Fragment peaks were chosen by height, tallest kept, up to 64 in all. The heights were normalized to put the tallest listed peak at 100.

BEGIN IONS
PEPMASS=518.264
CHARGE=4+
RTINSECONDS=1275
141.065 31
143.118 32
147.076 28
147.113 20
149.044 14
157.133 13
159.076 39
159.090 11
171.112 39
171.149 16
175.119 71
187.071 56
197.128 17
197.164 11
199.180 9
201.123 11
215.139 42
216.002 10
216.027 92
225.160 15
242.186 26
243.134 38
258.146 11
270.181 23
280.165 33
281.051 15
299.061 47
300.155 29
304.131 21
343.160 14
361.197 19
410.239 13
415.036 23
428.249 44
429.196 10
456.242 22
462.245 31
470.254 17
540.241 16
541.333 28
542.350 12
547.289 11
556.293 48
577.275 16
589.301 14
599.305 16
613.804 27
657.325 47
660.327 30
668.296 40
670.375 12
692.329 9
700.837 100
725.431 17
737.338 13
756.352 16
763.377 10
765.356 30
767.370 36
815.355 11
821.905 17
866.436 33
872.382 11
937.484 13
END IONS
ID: LKGELESSDQVREHTWR, probability 99%
Modified residues: none; Monoisotopic mass: 2069.0290 Da; Bond coverage: 11 of 16; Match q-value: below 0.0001; Source protein: Ribosome binding protein 1 (RRBP1, F1MDC1); Protein's organism: Bos taurus; Observed mass: 2069.027 Da
Peak labels:
175.119	y1+
361.197	y2+
462.245	y3+
599.305	y4+
300.155	y4++
556.293	y8++
613.804	y9++
657.325	y10++
700.837	y11++
765.356	y12++
821.905	y13++
242.186	b2+
428.249	b4+
541.333	b5+
670.375	b6+
866.436	y6-H2O+
547.289	y8-H2O++
692.329	y11-NH3++
756.352	y12-H2O++
225.160	b2-NH3+
410.239	b4-H2O+
343.160	internal DQV
429.196	internal GELE
159.090	Imm-W
Further peaks fit a co-eluting peptide: VAVVQYSDR [z=2] - b2+ 171.112, b3+ 270.181, y4+ 540.241, y5+ 668.296, y6+ 767.370

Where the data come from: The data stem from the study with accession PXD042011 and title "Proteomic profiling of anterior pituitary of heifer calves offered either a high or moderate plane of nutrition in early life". The sample derives from Bos taurus. Recorded for this sample: material: anterior pituitary; time: 21 weeks of age. Digestion of the proteins employed trypsin. Recorded with HCD fragmentation (instrument: Q Exactive HF).